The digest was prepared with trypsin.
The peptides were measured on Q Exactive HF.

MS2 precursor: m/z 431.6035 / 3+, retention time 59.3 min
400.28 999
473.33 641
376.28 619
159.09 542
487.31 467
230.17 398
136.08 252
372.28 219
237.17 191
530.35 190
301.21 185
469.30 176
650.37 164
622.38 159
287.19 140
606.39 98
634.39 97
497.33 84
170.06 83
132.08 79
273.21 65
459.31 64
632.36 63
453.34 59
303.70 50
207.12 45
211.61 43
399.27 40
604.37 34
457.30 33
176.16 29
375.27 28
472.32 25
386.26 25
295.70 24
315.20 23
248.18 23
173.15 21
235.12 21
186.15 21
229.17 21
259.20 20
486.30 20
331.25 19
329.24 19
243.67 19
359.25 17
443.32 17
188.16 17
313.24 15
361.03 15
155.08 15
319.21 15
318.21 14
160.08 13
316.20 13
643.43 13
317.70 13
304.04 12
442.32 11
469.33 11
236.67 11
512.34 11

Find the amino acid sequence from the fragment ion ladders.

Converting the precursor at m/z 431.6035 (3+) to neutral mass gives 1291.789 Da.

y fragments, read from the C-terminus, starting with one water and one proton (19.018):
y1 376.28: +357.26 = K(+229.16)
y2 473.33: +97.05 = P
y3 530.35: +57.02 = G
y4 643.43: +113.08 = L/I
Delta mass, final y ion to intact peptide (MH+): 649.37 = an unassigned stretch

The b series is read from the N-terminus and starts from a proton (1.007):
b1 301.21: +300.20 = A with the terminal +229.16
b2 400.28: +99.07 = V
b3 487.31: +87.03 = S
b4 650.37: +163.06 = Y

The peptide [TMT6plex]-AVSYLGPK[TMT6plex] is the match, with a theoretical mass of 1291.791 Da. The mass differences alone cannot distinguish L from I.

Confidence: 0.99
Annotation: 400.28 b2; 473.33 y2; 376.28 y1; 487.31 b3; 230.17 intact tag; 136.08 imm. Y; 372.28 a2; 237.17 y2(2+); 530.35 y3; 301.21 b1; 469.30 b3-18; 650.37 b4; 622.38 a4; 273.21 a1; 459.31 a3; 632.36 b4-18; 359.25 y1-17; 155.08 internal-GP; 643.43 y4; 512.34 y3-18